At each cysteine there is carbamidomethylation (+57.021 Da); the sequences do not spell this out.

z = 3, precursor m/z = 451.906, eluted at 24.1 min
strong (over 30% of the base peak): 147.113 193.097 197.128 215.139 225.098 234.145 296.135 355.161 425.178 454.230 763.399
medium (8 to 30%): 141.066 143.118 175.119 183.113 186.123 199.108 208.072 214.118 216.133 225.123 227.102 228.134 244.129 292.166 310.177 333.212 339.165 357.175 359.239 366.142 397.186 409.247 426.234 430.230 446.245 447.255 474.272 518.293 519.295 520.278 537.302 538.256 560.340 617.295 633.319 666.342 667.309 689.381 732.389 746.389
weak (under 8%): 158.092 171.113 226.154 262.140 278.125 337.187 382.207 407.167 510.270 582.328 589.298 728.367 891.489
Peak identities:
  147.113 y1
  310.177 y2
  409.247 y3
  537.302 y4
  666.342 y5
  763.399 y6
  382.207 y6^2
  891.489 y7
  446.245 y7^2
  292.166 y2-H2O
  519.295 y4-H2O
  520.278 y4-NH3
  225.123 b2-H2O
  215.139 a2
  339.165 int(EQV-H2O)
  355.161 int(PEQ)
  357.175 int(EQV)
  454.230 int(PEQV)
  617.295 int(PEQVY)
Suggested sequence: ELGYKPEQVYK (confidence 99%)
Modifications: none; Theoretical neutral mass: 1352.6976 Da; Cleavages seen: 7 of 10; Source protein: NADH-cytochrome b5 reductase (MMYC01_202875, A0A175W9F5); Taxon: Madurella mycetomatis; Neutral mass: 1352.696 Da; Residues whose order the peaks leave open: E1-Y4
Looks chimeric with: SHAELEELNVSK, charge 3, m/z 452.56; its peaks: b2 225.098, y2 234.145, b3 296.135, y3 333.212, b4 425.178, y4 447.255, y5 560.340, b6 667.309, y6 689.381

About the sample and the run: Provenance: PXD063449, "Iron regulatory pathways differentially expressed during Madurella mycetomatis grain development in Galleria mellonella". The analysed material came from Madurella mycetomatis. Conditions of this sample: strain: MM55; material: mycelia; treatment: iron limitation; time: 7 days; medium: iron-deplete yeast nitrogen base with glucose and glutamine, pH 6.5; extract: SDS lysate, FASP tryptic digest. The protease used was trypsin. Spectra from Q Exactive, fragmentation method HCD.